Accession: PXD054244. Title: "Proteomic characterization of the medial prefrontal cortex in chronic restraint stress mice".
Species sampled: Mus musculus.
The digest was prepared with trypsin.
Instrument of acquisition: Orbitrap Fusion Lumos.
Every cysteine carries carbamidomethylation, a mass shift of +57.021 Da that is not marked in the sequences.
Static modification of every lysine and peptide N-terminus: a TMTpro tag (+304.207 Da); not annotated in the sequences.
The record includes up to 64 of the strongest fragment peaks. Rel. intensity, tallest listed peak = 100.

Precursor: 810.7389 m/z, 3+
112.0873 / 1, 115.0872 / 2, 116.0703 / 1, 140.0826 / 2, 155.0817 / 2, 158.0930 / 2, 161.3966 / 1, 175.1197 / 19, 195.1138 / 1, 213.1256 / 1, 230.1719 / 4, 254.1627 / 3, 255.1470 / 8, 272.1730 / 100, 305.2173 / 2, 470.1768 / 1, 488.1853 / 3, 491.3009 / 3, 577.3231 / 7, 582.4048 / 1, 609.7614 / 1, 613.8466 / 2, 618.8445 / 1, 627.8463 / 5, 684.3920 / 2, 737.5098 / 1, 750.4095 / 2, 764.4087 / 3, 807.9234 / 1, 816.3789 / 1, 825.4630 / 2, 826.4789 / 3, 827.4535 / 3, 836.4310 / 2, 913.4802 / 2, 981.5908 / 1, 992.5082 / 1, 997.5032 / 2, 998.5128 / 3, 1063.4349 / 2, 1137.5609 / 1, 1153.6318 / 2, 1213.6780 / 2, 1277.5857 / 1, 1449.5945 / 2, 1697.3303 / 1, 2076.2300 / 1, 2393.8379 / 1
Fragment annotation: y1 +R = 175.1197, y2 +P = 272.1730, y8 = 816.3789, y10 +CS = 1063.4349, y12 +TI = 1277.5857, y14 +GD = 1449.5945, b1 +K = 737.5098, b3 +ED = 981.5908, b3++ = 491.3009, b5 +GD = 1153.6318, b5++ = 577.3231, b6++ +T = 627.8463, b7++ +I = 684.3920, b8++ +C = 764.4087, b9++ +S = 807.9234, b10++ +G = 836.4310, b12++ +PG = 913.4802, y1-NH3 = 158.0930, y2-H2O = 254.1627, y2-NH3 = 255.1470, b6-H2O++ = 618.8445, internal GP = 155.0817, internal PGMSD = 488.1853, Imm-R-NH3 = 112.0873, cleaved tag = 305.2173
Top candidate: KEDGDTICSGPGMSDPR
Conf.: high, 99%
PTMs: only the fixed ones; Elemental formula: C87[13C]14H166N24[15N]4O36S2; Calculated monoisotopic mass: 2429.1812 Da; Mass error: +5.6 ppm; Cleavages seen: 11 of 16; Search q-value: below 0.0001; Taxon: Mus musculus; Neutral mass: 2429.195 Da